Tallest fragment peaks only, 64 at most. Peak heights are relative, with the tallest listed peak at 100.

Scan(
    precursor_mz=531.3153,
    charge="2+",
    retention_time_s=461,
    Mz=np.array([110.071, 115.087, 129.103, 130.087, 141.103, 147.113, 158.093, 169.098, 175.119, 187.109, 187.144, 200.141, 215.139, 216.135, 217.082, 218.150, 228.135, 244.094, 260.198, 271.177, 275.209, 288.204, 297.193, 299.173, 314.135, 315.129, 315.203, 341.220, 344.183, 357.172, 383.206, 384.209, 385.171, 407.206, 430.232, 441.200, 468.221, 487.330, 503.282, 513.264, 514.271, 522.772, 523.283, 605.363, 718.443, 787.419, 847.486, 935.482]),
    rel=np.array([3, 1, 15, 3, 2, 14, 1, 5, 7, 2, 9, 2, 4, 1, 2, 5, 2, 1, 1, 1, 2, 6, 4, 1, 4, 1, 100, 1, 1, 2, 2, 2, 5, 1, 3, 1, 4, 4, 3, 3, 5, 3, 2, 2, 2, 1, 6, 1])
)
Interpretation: TLELSKDKK
Conf.: high
Modifications: none
Chemical formula: C46H84N12O16
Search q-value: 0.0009
Order taken from the database: T1-L2, S5-D7
Annotation:
147.113,y1
275.209,y2
605.363,y5
718.443,y6
847.486,y7
215.139,b2
344.183,b3
787.419,b7
129.103,y1-H2O
130.087,y1-NH3
187.144,a2

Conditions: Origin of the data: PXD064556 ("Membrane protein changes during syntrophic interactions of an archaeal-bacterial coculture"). Organisms in this study: Nitratidesulfovibrio vulgaris str. Hildenborough and Methanococcus maripaludis S2. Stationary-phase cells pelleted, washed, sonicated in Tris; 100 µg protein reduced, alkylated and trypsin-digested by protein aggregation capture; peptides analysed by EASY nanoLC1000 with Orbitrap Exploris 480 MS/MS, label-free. Conditions of this sample: treatment: monoculture; material: whole cells; medium: CCMA medium, anaerobic, 37 °C; time: stationary phase. Proteolysis: trypsin. Mass spectrometer Orbitrap Exploris 480, fragmentation HCD.